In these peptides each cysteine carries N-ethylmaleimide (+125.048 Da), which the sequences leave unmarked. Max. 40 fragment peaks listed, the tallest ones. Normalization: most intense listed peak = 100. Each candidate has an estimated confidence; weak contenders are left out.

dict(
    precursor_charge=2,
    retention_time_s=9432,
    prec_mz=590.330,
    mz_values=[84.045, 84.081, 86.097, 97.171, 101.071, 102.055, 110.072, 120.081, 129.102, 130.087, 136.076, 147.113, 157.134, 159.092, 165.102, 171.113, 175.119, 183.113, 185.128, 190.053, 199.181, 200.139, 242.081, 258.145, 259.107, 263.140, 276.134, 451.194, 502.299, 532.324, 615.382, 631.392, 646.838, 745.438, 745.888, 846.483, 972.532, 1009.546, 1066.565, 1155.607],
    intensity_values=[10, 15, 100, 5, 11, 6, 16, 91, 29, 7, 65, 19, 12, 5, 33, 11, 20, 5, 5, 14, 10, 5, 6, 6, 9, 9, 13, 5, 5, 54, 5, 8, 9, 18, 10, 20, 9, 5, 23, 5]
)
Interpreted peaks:
  175.12 y1 +R
  532.32 y4 +PFL
  631.39 y5 +V
  745.44 y6 +N
  846.48 y7 +T
  1009.55 y8 +Y
  1066.57 y9 +G
  171.11 b2 +IG
  86.10 immonium L/I
  120.08 immonium F
  136.08 immonium Y
Best match: IGYTNVPFLR 99%
Mods: none
Chemical formula: C56H86N14O14
Theoretical neutral mass: 1178.6448 Da
Explained intensity: 58%
Bonds covered: 7 of 9

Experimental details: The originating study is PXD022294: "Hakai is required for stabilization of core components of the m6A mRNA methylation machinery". The origin of the sample is Drosophila melanogaster. Recorded for this sample: strain: S2R+; material: cells; genotype: control knockdown (lacZ dsRNA). Protein digestion was performed with trypsin. Run on Q Exactive Plus, fragmented with HCD.